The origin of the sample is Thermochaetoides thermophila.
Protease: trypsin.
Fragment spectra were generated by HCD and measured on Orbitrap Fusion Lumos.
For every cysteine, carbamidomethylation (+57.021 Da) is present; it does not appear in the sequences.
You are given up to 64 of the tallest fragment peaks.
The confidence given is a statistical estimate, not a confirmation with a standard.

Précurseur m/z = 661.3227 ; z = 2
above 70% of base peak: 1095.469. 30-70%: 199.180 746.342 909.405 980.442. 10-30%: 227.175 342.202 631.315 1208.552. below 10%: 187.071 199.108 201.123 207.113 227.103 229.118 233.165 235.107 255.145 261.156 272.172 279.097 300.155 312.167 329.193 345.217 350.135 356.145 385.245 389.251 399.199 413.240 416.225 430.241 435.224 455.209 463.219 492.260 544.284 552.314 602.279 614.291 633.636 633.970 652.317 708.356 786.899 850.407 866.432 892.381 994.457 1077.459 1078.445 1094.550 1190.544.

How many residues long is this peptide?
A total of 12 residues.

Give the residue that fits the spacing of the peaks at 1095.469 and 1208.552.
Here the gap is 113.083, a match for leucine or isoleucine (L/I) with its residue mass of 113.084.

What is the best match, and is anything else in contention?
{"ILDAYDSQSGPR": 0.99}

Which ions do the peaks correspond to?
y2 +PR at 272.172; y3 +G at 329.193; y4 +S at 416.225; y5 +Q at 544.284; y6 +S at 631.315; y7 +D at 746.342; y8 +Y at 909.405; y8²⁺ at 455.209; y9 +A at 980.442; y10 +D at 1095.469; y11 +L at 1208.552; b2 +IL at 227.175; b3 +D at 342.202; b4 +A at 413.240; y2-NH3 at 255.145; y3-NH3 at 312.167; y4-NH3 at 399.199; y6-NH3 at 614.291; y8-NH3 at 892.381; y10-H2O at 1077.459; y10-NH3 at 1078.445; y11-H2O at 1190.544; a2 at 199.180; a4 at 385.245; prec-H2O²⁺ at 652.317; int(DA) at 187.071; int(LD-CO) at 201.123; int(AY-CO) at 207.113; int(LD) at 229.118; int(AY) at 235.107; int(YD) at 279.097; int(LDA) at 300.155; int(DAY) at 350.135; int(LDAY) at 463.219

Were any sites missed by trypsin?
Zero missed sites.

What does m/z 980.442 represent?
m/z 980.442 represents y9, namely the last 9 residues (AYDSQSGPR), charge 1+.

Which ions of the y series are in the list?
y2, y3, y4, y5, y6, y7, y8, y9, y10 and y11.

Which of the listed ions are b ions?
b2, b3 and b4.